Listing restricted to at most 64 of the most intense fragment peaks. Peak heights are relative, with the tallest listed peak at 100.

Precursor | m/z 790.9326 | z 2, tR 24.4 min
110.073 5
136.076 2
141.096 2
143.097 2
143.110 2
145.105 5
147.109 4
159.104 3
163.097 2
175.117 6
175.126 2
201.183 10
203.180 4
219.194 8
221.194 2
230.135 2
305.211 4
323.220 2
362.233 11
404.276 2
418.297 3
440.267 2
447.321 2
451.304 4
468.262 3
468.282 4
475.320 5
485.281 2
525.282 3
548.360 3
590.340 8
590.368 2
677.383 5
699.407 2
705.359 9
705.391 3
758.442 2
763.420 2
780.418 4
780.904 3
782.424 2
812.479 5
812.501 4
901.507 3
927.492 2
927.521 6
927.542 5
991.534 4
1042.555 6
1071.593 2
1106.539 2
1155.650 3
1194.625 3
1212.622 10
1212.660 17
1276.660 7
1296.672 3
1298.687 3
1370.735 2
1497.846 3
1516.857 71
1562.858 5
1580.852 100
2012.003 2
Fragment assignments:
y1 +R: 175.117
y7: 763.420
y9 +DI: 991.534
y10 +D: 1106.539
b1 +[iTRAQ8plex]-G: 362.233
b2 +I: 475.320
b3 +D: 590.340
b4 +D: 705.359
y7-64: 699.407
y9-64: 927.521
a2: 447.321
precursor-17^2+: 782.424
precursor: 1580.852
tag ion: 305.211
Proposed peptide: [iTRAQ8plex]-GIDDIM[Oxidation]VSLAAR 0.90
Modifications: an iTRAQ 8-plex tag on the N-terminus and oxidation on M6
Chemical formula: C60[13C]7H117N18[15N]O22S
Calculated mass: 1579.8546 Da
Precursor error: -2.5 ppm
Explained intensity: 39%
Cleavages seen: 6 of 11
Order taken from the database: M6-A11

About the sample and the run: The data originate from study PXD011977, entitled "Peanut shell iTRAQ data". The sample was prepared from Arachis hypogaea. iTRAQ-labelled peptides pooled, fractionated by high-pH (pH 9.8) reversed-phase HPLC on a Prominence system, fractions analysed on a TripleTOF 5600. The proteins underwent trypsin digestion. The spectra were recorded on TripleTOF 5600.